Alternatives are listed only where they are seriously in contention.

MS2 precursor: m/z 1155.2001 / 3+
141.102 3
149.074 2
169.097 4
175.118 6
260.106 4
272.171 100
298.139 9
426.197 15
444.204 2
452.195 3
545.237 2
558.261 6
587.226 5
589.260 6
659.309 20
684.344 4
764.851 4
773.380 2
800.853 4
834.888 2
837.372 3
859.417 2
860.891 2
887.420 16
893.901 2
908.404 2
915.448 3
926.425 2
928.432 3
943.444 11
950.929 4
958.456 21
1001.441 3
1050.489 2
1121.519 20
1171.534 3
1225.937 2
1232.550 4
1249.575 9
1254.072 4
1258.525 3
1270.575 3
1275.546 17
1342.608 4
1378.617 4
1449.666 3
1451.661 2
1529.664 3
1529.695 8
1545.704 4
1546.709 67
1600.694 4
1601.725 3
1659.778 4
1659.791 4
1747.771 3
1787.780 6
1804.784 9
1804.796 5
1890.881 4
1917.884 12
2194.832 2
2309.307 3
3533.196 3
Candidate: MQGYNVLHPMGWDAFGLPAEQYALDTGNDPR
How sure: confident
Alternative assignments: n/a
Formula: C154H223N41O47S2
Calculated mass: 3462.5761 Da
Explained intensity: 78%
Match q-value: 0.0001
From protein: Leucine--tRNA ligase (leuS, P67512)
Protein positions: 67-97
Precursor neutral mass: 3462.578 Da
Order taken from the database: M1-Q2, G3-H8, P9-M10, G11-D13, L24-D25, G27-D29
Peak labels: y2 (272.171), y14 (1546.709), y9 (958.456), y6 (659.309), y10 (1121.519), y8 (887.420), internal PAEQ (426.197), b17 (1917.884), b8 (943.444), internal PAE (298.139), y11 (1249.575), y14-17 (1529.695), internal PAEQY (589.260), y1 (175.118), y5 (558.261), internal PMGWD (587.226), b16 (1804.796), b17-17(2+) (950.929), internal PA (169.097), y12 (1378.617), b14 (1600.694), b2 (260.106), y15 (1659.791), y14-18(2+) (764.851), b14(2+) (800.853), y11-17 (1232.550), a8 (915.448), b13 (1529.664), y13 (1449.666), b10 (1171.534), b15 (1747.771), internal PA-28 (141.102), b8-17 (926.425)

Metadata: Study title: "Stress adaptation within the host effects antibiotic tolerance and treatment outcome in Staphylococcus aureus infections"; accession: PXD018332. Material from Staphylococcus aureus was analysed. Sample details: extract: insoluble protein fraction, trypsin digest. enzyme=trypsin. Data acquired on Q Exactive.